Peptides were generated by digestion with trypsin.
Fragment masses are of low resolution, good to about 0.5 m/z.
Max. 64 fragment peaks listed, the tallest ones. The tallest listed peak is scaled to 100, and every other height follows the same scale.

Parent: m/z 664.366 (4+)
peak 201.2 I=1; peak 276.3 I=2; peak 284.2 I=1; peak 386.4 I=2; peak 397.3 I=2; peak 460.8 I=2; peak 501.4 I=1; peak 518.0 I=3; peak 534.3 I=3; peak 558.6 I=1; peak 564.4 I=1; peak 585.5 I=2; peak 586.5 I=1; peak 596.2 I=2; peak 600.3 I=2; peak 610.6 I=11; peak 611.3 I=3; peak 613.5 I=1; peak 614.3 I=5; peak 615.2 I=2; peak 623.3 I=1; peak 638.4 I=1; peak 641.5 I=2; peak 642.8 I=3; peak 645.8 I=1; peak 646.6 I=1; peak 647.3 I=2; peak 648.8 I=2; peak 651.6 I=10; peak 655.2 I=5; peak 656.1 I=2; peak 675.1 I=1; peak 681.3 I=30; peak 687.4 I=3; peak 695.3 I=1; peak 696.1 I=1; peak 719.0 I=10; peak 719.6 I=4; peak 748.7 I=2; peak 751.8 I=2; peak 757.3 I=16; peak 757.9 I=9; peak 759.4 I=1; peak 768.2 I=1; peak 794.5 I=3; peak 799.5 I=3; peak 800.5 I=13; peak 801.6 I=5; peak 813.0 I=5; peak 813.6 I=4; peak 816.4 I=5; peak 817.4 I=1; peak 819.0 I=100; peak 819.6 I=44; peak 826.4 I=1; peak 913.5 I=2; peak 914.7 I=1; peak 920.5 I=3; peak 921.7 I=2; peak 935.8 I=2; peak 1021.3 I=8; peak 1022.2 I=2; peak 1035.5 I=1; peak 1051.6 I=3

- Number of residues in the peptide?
  24 amino acid residues.

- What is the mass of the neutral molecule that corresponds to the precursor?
  From (m/z − 1.00728) × 4 we get 2653.435 Da.

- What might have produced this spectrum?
  SLGQDIPDTKPILEINPTHPLVEK - 0.99

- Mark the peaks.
  460.8 is y8^2+; 518.0 is y9^2+; 534.3 is y14^3+; 610.6 is y16^3+; 614.3 is b6; 615.2 is b6 13C; 719.0 is y19^3+; 757.3 is y20^3+; 800.5 is y14^2+; 819.0 is y22^3+; 920.5 is y8; 1021.3 is y18^2+

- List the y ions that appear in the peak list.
  y8, y9, y14, y16, y18, y19, y20 and y22.

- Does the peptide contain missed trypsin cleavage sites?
  Zero missed sites.

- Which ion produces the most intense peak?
  The ion y22^3+ accounts for m/z 819.0: the last 22 residues (GQDIPDTKPILEINPTHPLVEK), charge 3+.